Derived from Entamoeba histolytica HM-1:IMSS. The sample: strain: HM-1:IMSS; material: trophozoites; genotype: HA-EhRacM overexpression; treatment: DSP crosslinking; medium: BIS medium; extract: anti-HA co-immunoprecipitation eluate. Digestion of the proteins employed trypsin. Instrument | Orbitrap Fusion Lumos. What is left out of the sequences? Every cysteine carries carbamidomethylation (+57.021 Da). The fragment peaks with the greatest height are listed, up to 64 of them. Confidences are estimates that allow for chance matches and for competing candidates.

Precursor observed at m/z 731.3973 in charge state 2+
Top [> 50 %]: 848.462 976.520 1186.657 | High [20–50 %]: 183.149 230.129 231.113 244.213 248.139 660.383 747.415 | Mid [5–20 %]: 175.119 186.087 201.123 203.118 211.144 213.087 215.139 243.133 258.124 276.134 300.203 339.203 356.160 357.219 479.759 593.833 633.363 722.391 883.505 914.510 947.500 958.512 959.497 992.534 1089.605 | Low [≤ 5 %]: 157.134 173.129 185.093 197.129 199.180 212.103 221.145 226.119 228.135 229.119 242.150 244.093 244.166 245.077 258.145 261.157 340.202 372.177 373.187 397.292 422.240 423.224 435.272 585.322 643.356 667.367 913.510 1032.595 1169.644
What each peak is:
mz,ion
175.119,y1
435.272,y3
660.383,y5
747.415,y6
848.462,y7
976.520,y8
1089.605,y9
1186.657,y10
593.833,y10²⁺
667.367,y11²⁺
276.134,b2
373.187,b3
643.356,y5-NH3
958.512,y8-H2O
959.497,y8-NH3
479.759,y8-H2O²⁺
585.322,y10-NH3²⁺
258.124,b2-H2O
356.160,b3-NH3
248.139,a2
722.391,prec-H2O²⁺
183.149,int(PI-CO)
185.093,int(SP)
211.144,int(PI)
226.119,int(PQ)
242.150,int(IQ)
339.203,int(PIQ)
Hits:
1) QFPIQTSPQFIR (confidence 0.99)
Modifications: none
Molecular formula: C68H104N18O18
Precursor mass error: +1.7 ppm
Matched intensity: 67%
Bonds covered: 9 of 11
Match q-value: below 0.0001
Source protein: phospholipase A2 (EHI_200740, C4M3X9)
Residues: 36-47
Residues whose order the peaks leave open: P8-Q9, F10-I11